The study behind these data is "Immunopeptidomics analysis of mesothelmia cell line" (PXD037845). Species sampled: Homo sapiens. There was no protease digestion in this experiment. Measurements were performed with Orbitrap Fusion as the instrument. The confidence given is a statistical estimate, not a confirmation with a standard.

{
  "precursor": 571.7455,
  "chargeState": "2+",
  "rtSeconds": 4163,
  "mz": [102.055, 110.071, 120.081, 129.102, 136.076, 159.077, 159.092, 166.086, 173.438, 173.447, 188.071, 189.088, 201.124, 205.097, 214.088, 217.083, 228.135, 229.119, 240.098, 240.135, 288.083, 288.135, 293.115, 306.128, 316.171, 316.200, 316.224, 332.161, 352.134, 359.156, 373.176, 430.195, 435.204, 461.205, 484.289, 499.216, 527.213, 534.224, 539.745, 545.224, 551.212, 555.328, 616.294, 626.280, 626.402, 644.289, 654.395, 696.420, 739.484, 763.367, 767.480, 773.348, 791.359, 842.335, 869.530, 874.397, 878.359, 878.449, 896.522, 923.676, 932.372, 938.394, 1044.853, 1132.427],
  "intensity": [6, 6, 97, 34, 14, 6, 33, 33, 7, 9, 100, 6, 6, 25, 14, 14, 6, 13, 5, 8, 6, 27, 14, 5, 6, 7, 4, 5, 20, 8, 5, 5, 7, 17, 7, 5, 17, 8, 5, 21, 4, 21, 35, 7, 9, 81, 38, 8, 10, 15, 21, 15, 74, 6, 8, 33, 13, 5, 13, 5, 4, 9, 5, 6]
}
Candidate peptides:
1. KEDGDVFM[Oxidation]W [0.99]
Mods: oxidation on M8
Elemental formula: C51H71N11O17S
Calculated monoisotopic mass: 1141.4750 Da
Share of listed intensity explained: 51%
Bond coverage: 6 of 8
Protein's organism: Homo sapiens
Observed mass: 1141.476 Da
Fragment matches:
  102.055 E immonium
  120.081 F immonium
  159.092 W immonium
  205.097 y1
  240.135 b2-H2O
  288.083 int DGD
  288.135 y2-CH4SO
  352.134 y2
  373.176 b3
  430.195 b4
  435.204 y3-CH4SO
  527.213 b5-H2O
  539.745 precursor-CH4SO^2
  545.224 b5
  616.294 a6
  626.280 b6-H2O
  644.289 b6
  763.367 a7
  773.348 b7-H2O
  791.359 b7
  874.397 b8-CH4SO
  938.394 b8